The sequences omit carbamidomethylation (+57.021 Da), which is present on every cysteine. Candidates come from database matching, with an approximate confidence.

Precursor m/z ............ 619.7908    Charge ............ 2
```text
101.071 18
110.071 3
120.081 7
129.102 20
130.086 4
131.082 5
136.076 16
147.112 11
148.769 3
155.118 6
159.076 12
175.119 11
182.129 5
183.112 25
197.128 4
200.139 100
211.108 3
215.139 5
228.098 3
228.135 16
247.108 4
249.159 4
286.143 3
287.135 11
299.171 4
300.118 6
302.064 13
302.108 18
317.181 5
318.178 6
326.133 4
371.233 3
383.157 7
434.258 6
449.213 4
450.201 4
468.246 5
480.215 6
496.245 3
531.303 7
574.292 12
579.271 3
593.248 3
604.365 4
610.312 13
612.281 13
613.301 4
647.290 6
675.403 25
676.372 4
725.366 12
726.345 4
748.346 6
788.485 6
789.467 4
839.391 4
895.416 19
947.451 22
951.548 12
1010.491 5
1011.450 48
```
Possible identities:
* NIGDIM(+15.99)VSMDK, 95%
Chemical formula: C50H87N13O19S2
Calculated mass: 1237.5683 Da
Backbone bonds with an ion: 5 of 10
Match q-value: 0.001
Measured neutral mass: 1237.567 Da
Order taken from the database: N1-I2, G3-D4, I5-M6, S8-D10
Ions assigned: y1 147.112; y4 480.215; y5 579.271; y7 839.391; y9 1011.450; b2 228.135; y1-H2O 129.102; y1-NH3 130.086; y9-CH4SO 947.451; b2-NH3 211.108; b4-NH3 383.157; b5-NH3 496.245; a2 200.139
Probable second peptide in the scan: SAQYIAAVSSIK, 2+, precursor 619.34. Ions: b2 159.076; b3 287.135; y4 434.258; b4 450.201; y6 604.365; y7 675.403; y8 788.485; y9 951.548

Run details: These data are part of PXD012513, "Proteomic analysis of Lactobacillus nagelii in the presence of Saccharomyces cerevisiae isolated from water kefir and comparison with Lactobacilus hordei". Cultures TCA-precipitated, acetone washed, urea lysis with glass-bead disruption, DTT reduction, chloroacetamide alkylation, trypsin digestion, C18 desalting; nanoLC C18 120 min gradient on Q Exactive HF, data-dependent HCD, label-free. Sample conditions: organism: Liquorilactobacillus hordei; strain: TMW 1.1822; material: whole culture cells; treatment: none (single culture); time: 10 hour; medium: water kefir medium. Enzymatic digestion was performed using trypsin. Instrument: Q Exactive HF; fragmentation: HCD.